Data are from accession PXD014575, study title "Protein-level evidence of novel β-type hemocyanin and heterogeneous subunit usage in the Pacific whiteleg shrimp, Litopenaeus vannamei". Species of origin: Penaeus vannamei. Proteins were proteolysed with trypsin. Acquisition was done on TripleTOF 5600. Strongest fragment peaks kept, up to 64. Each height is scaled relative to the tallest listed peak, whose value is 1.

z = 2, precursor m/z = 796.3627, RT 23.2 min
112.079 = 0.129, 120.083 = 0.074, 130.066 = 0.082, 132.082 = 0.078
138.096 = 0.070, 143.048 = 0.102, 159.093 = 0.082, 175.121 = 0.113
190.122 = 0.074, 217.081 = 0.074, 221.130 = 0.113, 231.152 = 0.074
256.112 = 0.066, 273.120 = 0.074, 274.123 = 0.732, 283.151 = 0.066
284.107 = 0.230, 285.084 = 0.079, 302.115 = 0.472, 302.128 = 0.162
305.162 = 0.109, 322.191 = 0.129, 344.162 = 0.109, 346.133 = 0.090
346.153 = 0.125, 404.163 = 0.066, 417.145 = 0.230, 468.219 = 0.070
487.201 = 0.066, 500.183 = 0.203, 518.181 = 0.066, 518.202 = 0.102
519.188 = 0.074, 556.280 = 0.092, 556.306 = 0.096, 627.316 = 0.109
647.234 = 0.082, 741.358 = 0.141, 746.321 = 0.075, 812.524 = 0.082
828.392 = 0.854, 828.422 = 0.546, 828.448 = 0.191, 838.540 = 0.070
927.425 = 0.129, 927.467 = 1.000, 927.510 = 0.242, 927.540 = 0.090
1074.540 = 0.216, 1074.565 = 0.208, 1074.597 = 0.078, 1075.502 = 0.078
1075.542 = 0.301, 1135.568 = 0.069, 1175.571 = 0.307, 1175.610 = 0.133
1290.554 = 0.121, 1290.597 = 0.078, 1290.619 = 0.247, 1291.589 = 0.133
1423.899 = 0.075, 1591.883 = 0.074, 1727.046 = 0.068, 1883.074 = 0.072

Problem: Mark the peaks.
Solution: F immonium 120.083, W immonium 159.093, y1+ 175.121, int. DT 217.081, int. SNA 273.120, a2+ 274.123, b2-H2O+ 284.107, b2+ 302.115, y2-NH3+ 305.162, y2+ 322.191, b3+ 417.145, y3-NH3+ 468.219, b4-H2O+ 500.183, b4+ 518.181, y4+ 556.280, y5+ 627.316, b5-H2O+ 647.234, y6+ 741.358, b6-H2O+ 746.321, y7+ 828.392, y8+ 927.467, y9+ 1074.540, y10+ 1175.571, y11+ 1290.619

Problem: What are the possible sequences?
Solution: DWDTFVSNAAYFR
Confidence in the match: 0.99

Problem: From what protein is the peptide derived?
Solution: Hemocyanin subunit L2 (C7M84_018733, A0A423SGU8), residues 426 to 438; number of other genes with the same peptide: 11.